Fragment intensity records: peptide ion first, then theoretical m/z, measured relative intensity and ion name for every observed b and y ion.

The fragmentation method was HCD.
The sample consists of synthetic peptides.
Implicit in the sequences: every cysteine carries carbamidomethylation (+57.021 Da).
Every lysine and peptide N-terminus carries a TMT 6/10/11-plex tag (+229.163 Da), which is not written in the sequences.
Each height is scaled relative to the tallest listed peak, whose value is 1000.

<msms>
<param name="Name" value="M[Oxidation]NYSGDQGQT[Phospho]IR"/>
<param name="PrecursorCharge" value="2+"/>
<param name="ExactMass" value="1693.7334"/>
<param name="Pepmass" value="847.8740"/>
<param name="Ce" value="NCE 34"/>
<peaks>
  <ion mz="175.119" intensity="730" annotation="y1"/>
  <ion mz="288.203" intensity="1000" annotation="y2"/>
  <ion mz="377.206" intensity="140" annotation="b1"/>
  <ion mz="491.249" intensity="50" annotation="b2"/>
  <ion mz="654.312" intensity="140" annotation="b3"/>
  <ion mz="741.344" intensity="90" annotation="b4"/>
  <ion mz="782.356" intensity="100" annotation="y6"/>
  <ion mz="913.392" intensity="340" annotation="b6"/>
  <ion mz="1041.451" intensity="70" annotation="b7"/>
  <ion mz="1098.472" intensity="60" annotation="b8"/>
  <ion mz="1226.531" intensity="60" annotation="b9"/>
</peaks>
</msms>

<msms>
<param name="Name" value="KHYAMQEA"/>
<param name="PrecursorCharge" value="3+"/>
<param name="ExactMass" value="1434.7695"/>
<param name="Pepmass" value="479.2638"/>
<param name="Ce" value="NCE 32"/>
<peaks>
  <ion mz="219.098" intensity="20" annotation="y2"/>
  <ion mz="294.218" intensity="10" annotation="b1(2+)"/>
  <ion mz="362.747" intensity="220" annotation="b2(2+)"/>
  <ion mz="444.279" intensity="330" annotation="b3(2+)"/>
  <ion mz="479.797" intensity="1000" annotation="b4(2+)"/>
  <ion mz="545.318" intensity="710" annotation="b5(2+)"/>
  <ion mz="587.428" intensity="10" annotation="b1"/>
  <ion mz="609.347" intensity="410" annotation="b6(2+)"/>
  <ion mz="673.868" intensity="70" annotation="b7(2+)"/>
  <ion mz="1089.628" intensity="10" annotation="b5"/>
</peaks>
</msms>

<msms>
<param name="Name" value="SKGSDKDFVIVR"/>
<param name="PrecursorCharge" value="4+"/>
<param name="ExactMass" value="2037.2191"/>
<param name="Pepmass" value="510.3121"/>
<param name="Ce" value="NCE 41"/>
<peaks>
  <ion mz="175.119" intensity="770" annotation="y1"/>
  <ion mz="274.187" intensity="70" annotation="y2"/>
  <ion mz="317.202" intensity="50" annotation="b1"/>
  <ion mz="337.734" intensity="40" annotation="b2(2+)"/>
  <ion mz="366.244" intensity="30" annotation="b3(2+)"/>
  <ion mz="387.271" intensity="70" annotation="y3"/>
  <ion mz="409.760" intensity="30" annotation="b4(2+)"/>
  <ion mz="430.938" intensity="40" annotation="b6(3+)"/>
  <ion mz="467.274" intensity="320" annotation="b5(2+)"/>
  <ion mz="469.280" intensity="1000" annotation="b7(3+)"/>
  <ion mz="486.340" intensity="60" annotation="y4"/>
  <ion mz="518.303" intensity="560" annotation="b8(3+)"/>
  <ion mz="551.326" intensity="340" annotation="b9(3+)"/>
  <ion mz="553.350" intensity="190" annotation="y7(2+)"/>
  <ion mz="574.682" intensity="50" annotation="y11(3+)"/>
  <ion mz="589.020" intensity="110" annotation="b10(3+)"/>
  <ion mz="610.864" intensity="30" annotation="y8(2+)"/>
  <ion mz="622.043" intensity="150" annotation="b11(3+)"/>
  <ion mz="633.408" intensity="460" annotation="y5"/>
  <ion mz="654.380" intensity="30" annotation="y9(2+)"/>
  <ion mz="682.890" intensity="80" annotation="y10(2+)"/>
  <ion mz="703.416" intensity="110" annotation="b7(2+)"/>
  <ion mz="748.435" intensity="180" annotation="y6"/>
  <ion mz="776.951" intensity="90" annotation="b8(2+)"/>
  <ion mz="826.485" intensity="170" annotation="b9(2+)"/>
  <ion mz="932.561" intensity="20" annotation="b11(2+)"/>
  <ion mz="933.541" intensity="30" annotation="b5"/>
</peaks>
</msms>

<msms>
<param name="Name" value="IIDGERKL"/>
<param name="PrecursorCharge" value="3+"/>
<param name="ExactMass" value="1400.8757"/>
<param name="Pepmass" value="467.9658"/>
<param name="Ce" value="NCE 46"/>
<peaks>
  <ion mz="132.102" intensity="70" annotation="y1"/>
  <ion mz="323.234" intensity="80" annotation="y3(2+)"/>
  <ion mz="343.254" intensity="1000" annotation="b1"/>
  <ion mz="387.755" intensity="10" annotation="y4(2+)"/>
  <ion mz="416.266" intensity="510" annotation="y5(2+)"/>
  <ion mz="456.338" intensity="380" annotation="b2"/>
  <ion mz="457.269" intensity="40" annotation="b6(2+)"/>
  <ion mz="473.780" intensity="40" annotation="y6(2+)"/>
  <ion mz="489.360" intensity="470" annotation="y2"/>
  <ion mz="530.322" intensity="80" annotation="y7(2+)"/>
  <ion mz="571.365" intensity="650" annotation="b3"/>
  <ion mz="757.429" intensity="130" annotation="b5"/>
  <ion mz="831.525" intensity="50" annotation="y5"/>
  <ion mz="913.530" intensity="50" annotation="b6"/>
  <ion mz="946.552" intensity="40" annotation="y6"/>
  <ion mz="1059.636" intensity="30" annotation="y7"/>
</peaks>
</msms>

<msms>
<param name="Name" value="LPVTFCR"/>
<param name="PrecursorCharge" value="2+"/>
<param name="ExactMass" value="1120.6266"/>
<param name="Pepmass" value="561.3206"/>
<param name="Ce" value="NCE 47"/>
<peaks>
  <ion mz="175.119" intensity="590" annotation="y1"/>
  <ion mz="335.150" intensity="140" annotation="y2"/>
  <ion mz="343.254" intensity="1000" annotation="b1"/>
  <ion mz="440.307" intensity="120" annotation="b2"/>
  <ion mz="482.218" intensity="80" annotation="y3"/>
  <ion mz="539.375" intensity="220" annotation="b3"/>
  <ion mz="583.266" intensity="100" annotation="y4"/>
  <ion mz="640.423" intensity="130" annotation="b4"/>
  <ion mz="682.334" intensity="60" annotation="y5"/>
  <ion mz="779.387" intensity="310" annotation="y6"/>
</peaks>
</msms>

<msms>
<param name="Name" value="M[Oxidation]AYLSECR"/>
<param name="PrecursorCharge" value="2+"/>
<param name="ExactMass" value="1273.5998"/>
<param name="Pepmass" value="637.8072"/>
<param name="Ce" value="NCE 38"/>
<peaks>
  <ion mz="175.119" intensity="330" annotation="y1"/>
  <ion mz="335.150" intensity="1000" annotation="y2"/>
  <ion mz="377.206" intensity="100" annotation="b1"/>
  <ion mz="448.243" intensity="60" annotation="b2"/>
  <ion mz="464.192" intensity="60" annotation="y3"/>
  <ion mz="551.224" intensity="110" annotation="y4"/>
  <ion mz="611.306" intensity="100" annotation="b3"/>
  <ion mz="664.308" intensity="90" annotation="y5"/>
  <ion mz="724.390" intensity="80" annotation="b4"/>
  <ion mz="811.422" intensity="40" annotation="b5"/>
  <ion mz="827.372" intensity="140" annotation="y6"/>
  <ion mz="898.409" intensity="320" annotation="y7"/>
  <ion mz="940.465" intensity="50" annotation="b6"/>
</peaks>
</msms>

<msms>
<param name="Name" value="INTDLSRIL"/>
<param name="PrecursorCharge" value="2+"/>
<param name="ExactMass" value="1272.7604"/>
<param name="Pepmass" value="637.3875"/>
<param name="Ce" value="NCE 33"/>
<peaks>
  <ion mz="245.186" intensity="120" annotation="y2"/>
  <ion mz="343.254" intensity="320" annotation="b1"/>
  <ion mz="457.297" intensity="80" annotation="b2"/>
  <ion mz="488.319" intensity="80" annotation="y4"/>
  <ion mz="515.298" intensity="1000" annotation="b7(2+)"/>
  <ion mz="558.345" intensity="120" annotation="b3"/>
  <ion mz="571.840" intensity="240" annotation="b8(2+)"/>
  <ion mz="601.403" intensity="680" annotation="y5"/>
  <ion mz="673.372" intensity="720" annotation="b4"/>
  <ion mz="786.456" intensity="120" annotation="b5"/>
  <ion mz="931.521" intensity="120" annotation="y8"/>
</peaks>
</msms>

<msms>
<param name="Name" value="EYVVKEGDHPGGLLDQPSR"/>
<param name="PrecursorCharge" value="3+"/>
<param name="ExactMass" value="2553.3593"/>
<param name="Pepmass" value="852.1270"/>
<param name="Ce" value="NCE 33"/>
<peaks>
  <ion mz="175.119" intensity="441" annotation="y1"/>
  <ion mz="262.151" intensity="59" annotation="y2"/>
  <ion mz="359.204" intensity="618" annotation="y3"/>
  <ion mz="487.262" intensity="1000" annotation="y4"/>
  <ion mz="522.276" intensity="382" annotation="b2"/>
  <ion mz="539.339" intensity="59" annotation="b5(2+)"/>
  <ion mz="602.289" intensity="59" annotation="y5"/>
  <ion mz="603.860" intensity="147" annotation="b6(2+)"/>
  <ion mz="621.345" intensity="323" annotation="b3"/>
  <ion mz="632.371" intensity="59" annotation="b7(2+)"/>
  <ion mz="689.885" intensity="824" annotation="b8(2+)"/>
  <ion mz="715.373" intensity="59" annotation="y6"/>
  <ion mz="720.413" intensity="206" annotation="b4"/>
  <ion mz="758.414" intensity="235" annotation="b9(2+)"/>
  <ion mz="828.457" intensity="59" annotation="y7"/>
  <ion mz="885.479" intensity="88" annotation="y8"/>
  <ion mz="942.500" intensity="206" annotation="y9"/>
  <ion mz="1034.559" intensity="88" annotation="b15(2+)"/>
  <ion mz="1039.553" intensity="500" annotation="y10"/>
  <ion mz="1176.612" intensity="382" annotation="y11"/>
  <ion mz="1348.660" intensity="59" annotation="y13"/>
  <ion mz="1378.762" intensity="88" annotation="b8"/>
</peaks>
</msms>

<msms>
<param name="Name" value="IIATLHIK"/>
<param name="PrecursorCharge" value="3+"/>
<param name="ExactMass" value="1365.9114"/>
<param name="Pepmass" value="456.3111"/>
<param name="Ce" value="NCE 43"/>
<peaks>
  <ion mz="313.713" intensity="150" annotation="y3(2+)"/>
  <ion mz="343.254" intensity="560" annotation="b1"/>
  <ion mz="376.276" intensity="1000" annotation="y1"/>
  <ion mz="439.787" intensity="10" annotation="b6(2+)"/>
  <ion mz="456.338" intensity="510" annotation="b2"/>
  <ion mz="489.360" intensity="830" annotation="y2"/>
  <ion mz="527.375" intensity="720" annotation="b3"/>
  <ion mz="626.419" intensity="160" annotation="y3"/>
  <ion mz="628.423" intensity="600" annotation="b4"/>
  <ion mz="739.503" intensity="10" annotation="y4"/>
  <ion mz="741.507" intensity="110" annotation="b5"/>
  <ion mz="911.588" intensity="10" annotation="y6"/>
</peaks>
</msms>